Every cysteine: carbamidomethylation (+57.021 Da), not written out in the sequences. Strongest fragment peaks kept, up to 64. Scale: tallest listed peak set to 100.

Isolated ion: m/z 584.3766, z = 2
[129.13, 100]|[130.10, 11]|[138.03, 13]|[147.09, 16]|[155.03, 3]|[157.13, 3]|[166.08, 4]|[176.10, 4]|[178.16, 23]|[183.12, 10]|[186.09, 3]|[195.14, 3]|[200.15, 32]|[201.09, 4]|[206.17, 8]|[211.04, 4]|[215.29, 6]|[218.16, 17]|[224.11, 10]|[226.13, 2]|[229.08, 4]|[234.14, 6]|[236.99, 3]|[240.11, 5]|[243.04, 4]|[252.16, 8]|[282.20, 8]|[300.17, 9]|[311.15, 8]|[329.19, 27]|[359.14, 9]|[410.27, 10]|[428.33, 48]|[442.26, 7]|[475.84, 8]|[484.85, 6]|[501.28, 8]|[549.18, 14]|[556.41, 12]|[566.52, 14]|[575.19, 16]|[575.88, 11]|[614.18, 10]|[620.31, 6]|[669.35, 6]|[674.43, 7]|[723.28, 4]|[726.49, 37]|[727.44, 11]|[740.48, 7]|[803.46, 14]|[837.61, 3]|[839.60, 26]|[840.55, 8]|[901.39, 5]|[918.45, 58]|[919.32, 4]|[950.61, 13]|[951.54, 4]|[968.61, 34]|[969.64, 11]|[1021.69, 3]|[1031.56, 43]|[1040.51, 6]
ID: AKELGLKPIAK - 0.99
Modified residues: none | Formula: C54H98N14O14 | Monoisotopic mass: 1166.7387 Da | Backbone bonds with an ion: 10 of 10 | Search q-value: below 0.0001 | Organism: Mycolicibacterium smegmatis
Marked peaks:
ion	m/z
y1-H2O	129.13
y4	428.33
y7	726.49
y9	968.61
b2	200.15
b3	329.19
y8	839.60
y2	218.16
y1	147.09
prec-H2O++	575.19
y10++	549.18
b9	950.61
y5	556.41
y7 iso1	727.44
y9 iso1	969.64
b2-NH3	183.12
y4-H2O	410.27
b9++ or y9-H2O++	475.84
b3-H2O	311.15
y8 iso1	840.55
b4	442.26
b7	740.48
y9++	484.85
y6	669.35
b8	837.61
b10	1021.69

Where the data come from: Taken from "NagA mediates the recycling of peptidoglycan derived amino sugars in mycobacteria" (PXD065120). Sample origin: Mycolicibacterium smegmatis. Experimental condition: material: whole cells; medium: Middlebrook 7H9; time: mid-exponential phase (OD600 0.8); genotype: nagA deletion mutant. Proteins were cut into peptides with trypsin. These spectra were measured on Orbitrap Fusion. Expect fragment mass errors of up to 0.5 m/z.